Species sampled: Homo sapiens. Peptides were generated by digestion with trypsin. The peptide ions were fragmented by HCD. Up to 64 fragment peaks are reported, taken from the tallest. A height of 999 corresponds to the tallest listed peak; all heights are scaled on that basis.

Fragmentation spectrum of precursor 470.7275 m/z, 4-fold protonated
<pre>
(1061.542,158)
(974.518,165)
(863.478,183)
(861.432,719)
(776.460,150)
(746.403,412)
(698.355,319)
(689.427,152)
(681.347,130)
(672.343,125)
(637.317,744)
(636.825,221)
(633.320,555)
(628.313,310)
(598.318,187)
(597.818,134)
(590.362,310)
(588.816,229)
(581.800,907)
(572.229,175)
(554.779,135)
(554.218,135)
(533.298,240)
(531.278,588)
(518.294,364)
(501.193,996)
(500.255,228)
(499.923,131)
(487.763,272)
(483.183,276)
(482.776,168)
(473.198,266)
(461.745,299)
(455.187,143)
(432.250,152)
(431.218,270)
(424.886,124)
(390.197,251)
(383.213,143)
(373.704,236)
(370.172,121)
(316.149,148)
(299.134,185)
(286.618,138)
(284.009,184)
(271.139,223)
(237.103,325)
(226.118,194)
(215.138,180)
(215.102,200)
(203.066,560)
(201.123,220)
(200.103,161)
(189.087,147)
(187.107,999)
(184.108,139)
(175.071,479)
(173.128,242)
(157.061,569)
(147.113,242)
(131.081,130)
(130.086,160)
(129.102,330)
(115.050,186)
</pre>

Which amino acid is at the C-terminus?
Lysine [K].

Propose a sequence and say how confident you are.
SDSGTAAQTSLDIDKNEK (firm)

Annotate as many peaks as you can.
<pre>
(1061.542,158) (y9)
(974.518,165) (y8)
(863.478,183) (?)
(861.432,719) (y7)
(776.460,150) (?)
(746.403,412) (y6)
(698.355,319) (?)
(689.427,152) (?)
(681.347,130) (y12 2+)
(672.343,125) (y12-H2O 2+)
(637.317,744) (y11-NH3 2+)
(636.825,221) (y11-H2O 2+)
(633.320,555) (y5)
(628.313,310) (?)
(598.318,187) (?)
(597.818,134) (?)
(590.362,310) (?)
(588.816,229) (?)
(581.800,907) (y10 2+)
(572.229,175) (b7-H2O)
(554.779,135) (?)
(554.218,135) (?)
(533.298,240) (?)
(531.278,588) (y9 2+)
(518.294,364) (y4)
(501.193,996) (b6-H2O)
(500.255,228) (?)
(499.923,131) (?)
(487.763,272) (y8 2+)
(483.183,276) (?)
(482.776,168) (?)
(473.198,266) (?)
(461.745,299) (?)
(455.187,143) (?)
(432.250,152) (?)
(431.218,270) (y7 2+)
(424.886,124) (?)
(390.197,251) (y3)
(383.213,143) (?)
(373.704,236) (y6 2+)
(370.172,121) (?)
(316.149,148) (internal SLD)
(299.134,185) (?)
(286.618,138) (?)
(284.009,184) (?)
(271.139,223) (internal AAQ)
(237.103,325) (?)
(226.118,194) (?)
(215.138,180) (?)
(215.102,200) (?)
(203.066,560) (b2)
(201.123,220) (internal SL)
(200.103,161) (internal AQ)
(189.087,147) (internal TS)
(187.107,999) (?)
(184.108,139) (?)
(175.071,479) (a2)
(173.128,242) (internal SL-CO)
(157.061,569) (?)
(147.113,242) (y1)
(131.081,130) (?)
(130.086,160) (y1-NH3)
(129.102,330) (y1-H2O)
(115.050,186) (?)
</pre>